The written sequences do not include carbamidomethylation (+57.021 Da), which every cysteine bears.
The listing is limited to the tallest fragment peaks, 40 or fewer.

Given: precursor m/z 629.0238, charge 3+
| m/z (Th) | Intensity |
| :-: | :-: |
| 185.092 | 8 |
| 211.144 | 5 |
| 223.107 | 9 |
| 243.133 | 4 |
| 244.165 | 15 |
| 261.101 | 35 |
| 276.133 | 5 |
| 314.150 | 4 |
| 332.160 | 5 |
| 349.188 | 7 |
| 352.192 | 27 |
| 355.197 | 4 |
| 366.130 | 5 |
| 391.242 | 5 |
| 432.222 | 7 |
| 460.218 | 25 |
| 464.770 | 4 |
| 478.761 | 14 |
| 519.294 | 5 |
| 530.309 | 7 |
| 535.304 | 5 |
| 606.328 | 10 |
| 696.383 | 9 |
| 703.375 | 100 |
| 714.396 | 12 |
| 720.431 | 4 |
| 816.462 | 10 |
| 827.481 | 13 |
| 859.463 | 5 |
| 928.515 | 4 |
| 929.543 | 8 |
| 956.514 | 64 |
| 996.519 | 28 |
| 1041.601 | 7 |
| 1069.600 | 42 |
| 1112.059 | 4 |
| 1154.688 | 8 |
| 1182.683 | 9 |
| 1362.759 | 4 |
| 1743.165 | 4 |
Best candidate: YRPLPSLELIPSFQPK
Match probability: 99%
Mods: none
Molecular formula: C90H141N21O23
Theoretical neutral mass: 1884.0509 Da
Precursor mass error: -0.7 ppm
Bonds covered: 9 of 15
Source protein: Elongin-A (Eloa, Q8CB77)
Protein's organism: Mus musculus
Measured neutral mass: 1884.050 Da
Cleavage: one end was not made by the enzyme
Assignments: 185.092 int. PS; 211.144 int. PL; 243.133 int. LE; 244.165 y2; 276.133 int. FQ; 314.150 int. PSF-H2O; 332.160 int. PSF; 349.188 b6-NH3^2; 352.192 y6^2; 355.197 y3-NH3; 460.218 int. PSFQ; 478.761 b8^2; 519.294 y4; 530.309 b4; 535.304 b9^2; 606.328 y5; 696.383 b6-H2O; 703.375 y6; 714.396 b6; 816.462 y7; 827.481 b7; 929.543 y8; 956.514 b8; 1041.601 a9; 1069.600 b9; 1154.688 a10; 1182.683 b10

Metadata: This sample is of Mus musculus origin. Experimental condition: strain: B16F10; material: cells; genotype: stable expression of TurboID-MFN2; extract: streptavidin pull-down of biotinylated proteins. For digestion, trypsin was used. Mass spectrometer Q Exactive, fragmentation HCD.